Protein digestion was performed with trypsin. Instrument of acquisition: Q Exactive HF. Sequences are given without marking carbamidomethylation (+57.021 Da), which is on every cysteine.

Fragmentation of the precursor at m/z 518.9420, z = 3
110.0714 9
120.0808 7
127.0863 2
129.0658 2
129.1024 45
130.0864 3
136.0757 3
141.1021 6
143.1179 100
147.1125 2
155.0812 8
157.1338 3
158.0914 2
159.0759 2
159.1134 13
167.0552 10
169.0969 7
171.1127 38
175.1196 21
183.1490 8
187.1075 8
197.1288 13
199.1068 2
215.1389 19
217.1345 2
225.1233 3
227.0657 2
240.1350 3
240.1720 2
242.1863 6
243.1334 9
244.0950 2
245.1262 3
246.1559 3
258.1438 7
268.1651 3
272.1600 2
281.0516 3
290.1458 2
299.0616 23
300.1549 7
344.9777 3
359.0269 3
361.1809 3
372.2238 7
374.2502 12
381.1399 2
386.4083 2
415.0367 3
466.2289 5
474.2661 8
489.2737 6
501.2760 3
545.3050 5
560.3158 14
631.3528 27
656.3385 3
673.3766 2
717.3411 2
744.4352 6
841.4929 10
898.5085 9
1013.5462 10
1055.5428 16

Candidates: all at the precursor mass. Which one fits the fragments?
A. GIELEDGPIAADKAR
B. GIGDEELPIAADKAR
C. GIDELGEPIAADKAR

Best fit: A

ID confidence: secure, 99%
Ions assigned: 127.0863 (internal-GP-CO) | 143.1179 (a2) | 155.0812 (internal-GP) | 158.0914 (y1-NH3) | 171.1127 (b2) | 175.1196 (y1) | 215.1389 (internal-IE-CO) | 225.1233 (internal-IE-H2O) | 243.1334 (internal-IE) | 246.1559 (y2) | 268.1651 (internal-GPI) | 272.1600 (a3) | 300.1549 (b3) | 374.2502 (y3) | 489.2737 (y4) | 560.3158 (y5) | 631.3528 (y6) | 744.4352 (y7) | 841.4929 (y8) | 898.5085 (y9) | 1013.5462 (y10)
Another precursor seems to contribute: VSALKPAVDQALADR, charge 3, m/z 518.63; its peaks: 187.1075 (b2) | 258.1438 (b3) | 290.1458 (y2) | 361.1809 (y3) | 474.2661 (y4) | 545.3050 (y5) | 1055.5428 (y10)